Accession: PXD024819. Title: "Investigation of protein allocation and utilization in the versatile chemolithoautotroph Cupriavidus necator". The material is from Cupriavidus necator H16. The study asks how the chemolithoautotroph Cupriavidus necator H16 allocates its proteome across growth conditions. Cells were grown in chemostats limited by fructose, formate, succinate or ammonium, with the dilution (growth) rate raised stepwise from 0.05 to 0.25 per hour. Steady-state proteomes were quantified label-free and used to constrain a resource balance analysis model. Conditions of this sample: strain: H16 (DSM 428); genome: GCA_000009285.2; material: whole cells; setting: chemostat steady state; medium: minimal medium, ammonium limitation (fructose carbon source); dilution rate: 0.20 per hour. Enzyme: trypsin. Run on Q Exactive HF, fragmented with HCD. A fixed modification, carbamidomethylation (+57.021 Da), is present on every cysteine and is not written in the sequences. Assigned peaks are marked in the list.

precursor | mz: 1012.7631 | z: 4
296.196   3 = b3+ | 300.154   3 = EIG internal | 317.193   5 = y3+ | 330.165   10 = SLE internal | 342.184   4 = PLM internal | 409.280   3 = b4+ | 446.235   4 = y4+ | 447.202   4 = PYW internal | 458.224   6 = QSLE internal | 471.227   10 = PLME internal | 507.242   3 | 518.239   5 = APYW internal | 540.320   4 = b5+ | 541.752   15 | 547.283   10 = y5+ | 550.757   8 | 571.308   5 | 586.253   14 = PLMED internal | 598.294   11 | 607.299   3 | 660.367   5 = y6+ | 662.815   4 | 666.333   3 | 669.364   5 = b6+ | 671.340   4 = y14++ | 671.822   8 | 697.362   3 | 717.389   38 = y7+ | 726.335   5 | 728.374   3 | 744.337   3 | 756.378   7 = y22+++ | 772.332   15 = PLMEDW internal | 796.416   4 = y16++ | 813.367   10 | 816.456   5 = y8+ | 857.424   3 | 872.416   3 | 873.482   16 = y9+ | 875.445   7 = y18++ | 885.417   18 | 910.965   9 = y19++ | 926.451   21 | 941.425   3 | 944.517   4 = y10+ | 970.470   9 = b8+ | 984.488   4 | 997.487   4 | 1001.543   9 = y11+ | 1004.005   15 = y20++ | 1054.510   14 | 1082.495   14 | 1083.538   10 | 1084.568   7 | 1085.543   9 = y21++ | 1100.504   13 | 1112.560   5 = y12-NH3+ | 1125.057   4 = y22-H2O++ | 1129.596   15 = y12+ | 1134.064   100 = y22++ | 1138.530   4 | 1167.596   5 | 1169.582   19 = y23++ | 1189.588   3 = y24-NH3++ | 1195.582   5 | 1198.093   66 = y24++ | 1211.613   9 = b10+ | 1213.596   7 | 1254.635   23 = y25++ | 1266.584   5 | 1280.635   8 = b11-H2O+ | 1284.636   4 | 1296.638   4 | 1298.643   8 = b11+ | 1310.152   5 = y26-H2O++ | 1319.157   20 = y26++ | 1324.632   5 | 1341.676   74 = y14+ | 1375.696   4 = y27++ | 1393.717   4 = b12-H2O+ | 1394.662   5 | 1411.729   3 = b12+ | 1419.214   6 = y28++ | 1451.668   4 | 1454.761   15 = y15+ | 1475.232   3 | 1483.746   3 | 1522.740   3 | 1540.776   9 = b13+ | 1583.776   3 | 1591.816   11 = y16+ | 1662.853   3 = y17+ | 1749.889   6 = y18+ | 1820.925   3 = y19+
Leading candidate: VVPLMEDWLQSLEIGAPYWASAHLPDQGAGVGLTEAAR
Assignment confidence: confident
Alternatives: none
Elemental formula: C183H279N47O55S
Theoretical neutral mass: 4047.0200 Da
Mass error: +0.8 ppm
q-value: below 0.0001
Source protein: HupV protein (hoxC, Q79IP6)
Residues: 374-411
Organism: Cupriavidus necator
Measured neutral mass: 4047.023 Da
Stretches of unproven order: V1-P3, D7-W8, L9-Q10, P25-D26, A36-R38